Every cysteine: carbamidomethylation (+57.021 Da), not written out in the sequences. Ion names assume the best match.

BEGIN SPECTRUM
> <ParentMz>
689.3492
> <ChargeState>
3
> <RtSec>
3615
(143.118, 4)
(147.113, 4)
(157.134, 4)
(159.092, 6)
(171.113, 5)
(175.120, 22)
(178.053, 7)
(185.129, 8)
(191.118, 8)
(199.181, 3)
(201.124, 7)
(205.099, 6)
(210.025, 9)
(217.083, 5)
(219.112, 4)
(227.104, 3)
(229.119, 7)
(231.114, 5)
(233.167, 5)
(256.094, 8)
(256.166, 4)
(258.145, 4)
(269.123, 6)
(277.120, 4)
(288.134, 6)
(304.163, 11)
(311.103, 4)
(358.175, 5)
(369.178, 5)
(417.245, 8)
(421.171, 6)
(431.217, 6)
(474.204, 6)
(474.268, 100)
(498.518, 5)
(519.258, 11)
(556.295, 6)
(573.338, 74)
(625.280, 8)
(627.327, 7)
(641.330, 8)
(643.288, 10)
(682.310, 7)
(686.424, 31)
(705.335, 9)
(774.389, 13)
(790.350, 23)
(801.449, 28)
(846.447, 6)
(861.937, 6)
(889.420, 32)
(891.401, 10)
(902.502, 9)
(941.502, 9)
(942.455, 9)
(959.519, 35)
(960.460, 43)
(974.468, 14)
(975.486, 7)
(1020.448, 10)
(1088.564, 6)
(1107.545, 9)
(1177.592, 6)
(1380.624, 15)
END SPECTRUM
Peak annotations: int. VA-CO = 143.118; int. VA = 171.113; y1 = 175.120; int. AF-CO = 191.118; int. DL-CO = 201.124; int. FG = 205.099; int. TD = 217.083; int. AF = 219.112; int. DL = 229.119; int. FE = 277.120; y2 = 304.163; y3 = 417.245; int. FGTD = 421.171; y4 = 474.268; y5 = 573.338; b6-H2O = 625.280; b6 = 643.288; y6 = 686.424; b7 = 790.350; y7 = 801.449; b8 = 889.420; y8 = 902.502; y9-H2O = 941.502; b9-H2O = 942.455; y9 = 959.519; b9 = 960.460; y10-H2O = 1088.564; b10 = 1107.545; b13 = 1380.624
Likeliest peptide: AGTFEHFVAFGTDLVGIER (confidence 99%)
PTMs: none
Precursor error: -0.5 ppm
Share of listed intensity explained: 70%
Precursor neutral mass: 2065.026 Da
Residues whose order the peaks leave open: A1-H6

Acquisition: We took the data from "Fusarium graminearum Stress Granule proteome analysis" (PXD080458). Material from Fusarium graminearum was analysed. Experimental condition: extract: stress granule-enriched fraction. The peptides result from digestion with trypsin. Data were collected on Q Exactive.